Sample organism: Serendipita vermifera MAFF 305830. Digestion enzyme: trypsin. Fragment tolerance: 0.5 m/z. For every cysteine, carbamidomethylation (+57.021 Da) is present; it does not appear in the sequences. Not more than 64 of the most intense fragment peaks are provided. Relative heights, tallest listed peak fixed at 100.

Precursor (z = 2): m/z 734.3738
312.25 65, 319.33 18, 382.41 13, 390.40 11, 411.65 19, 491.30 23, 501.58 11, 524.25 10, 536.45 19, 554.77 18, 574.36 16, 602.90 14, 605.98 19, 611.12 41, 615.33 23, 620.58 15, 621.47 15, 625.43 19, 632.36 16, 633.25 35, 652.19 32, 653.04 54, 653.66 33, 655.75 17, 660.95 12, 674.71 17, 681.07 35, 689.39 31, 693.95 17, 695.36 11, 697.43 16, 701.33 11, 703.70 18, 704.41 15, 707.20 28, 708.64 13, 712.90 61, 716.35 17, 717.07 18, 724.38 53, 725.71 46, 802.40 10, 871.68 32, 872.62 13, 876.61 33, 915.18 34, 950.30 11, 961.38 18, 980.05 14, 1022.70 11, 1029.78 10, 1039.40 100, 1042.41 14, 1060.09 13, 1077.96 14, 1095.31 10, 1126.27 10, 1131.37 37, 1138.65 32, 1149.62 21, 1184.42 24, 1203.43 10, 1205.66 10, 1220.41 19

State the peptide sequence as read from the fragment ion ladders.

With m/z 734.3738 and charge 2+, the precursor has a neutral mass of 1466.733 Da.

Start at 19.018 (water plus a proton) and follow the y series from the C-terminus:
y? 319.33: +300.31 = a gap that could be H + Y, or N + W
y? 390.40: +71.07 = A
y? 491.30: +100.90 = T
y? 633.25: +141.95 = perhaps A + A
y? 876.61: +243.36 = a gap that could be D + K/Q, or E + N, or G + W, or R + S
y? 1039.40: +162.79 = Y
y? 1138.65: +99.25 = V
MH+ minus the last y ion: 329.09 = an open gap

Starting from a proton (1.007), the b series reads from the N-terminus:
b? 707.20: +706.19 = an open gap
b? 1149.62: +442.42 = an open gap
b? 1220.41: +70.79 = A
Between the last b ion and the whole peptide (MH+ - H2O): 229.32 = a gap that could be D + N, or K/Q + T

b 707.20 plus y 876.61 differs from the neutral mass plus two protons by 115.06 = D
b 707.20 plus y 633.25 differs from the neutral mass plus two protons by 128.30 = K/Q

So far the sequence reads [gap 329.09]VYD(K/Q)[gap 141.95]TAA[gap 229.32], with masses in place of the unread parts.

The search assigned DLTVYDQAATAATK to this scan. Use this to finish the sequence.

329.09: DLT, 329.159 by calculation
141.95: AA, 142.074 by calculation
229.32: TK, 229.143 by calculation
Calculated mass 1466.725 Da; observed 1466.733 Da.

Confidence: almost certain
Peak labels:
- 312.25: b3-H2O
- 319.33: y3
- 390.40: y4
- 491.30: y5
- 574.36: b5-H2O
- 615.33: y7-H2O
- 633.25: y7
- 689.39: b6-H2O
- 707.20: b6
- 725.71: prec-H2O^2
- 876.61: y9
- 1039.40: y10
- 1138.65: y11
- 1149.62: b11
- 1203.43: b12-NH3
- 1220.41: b12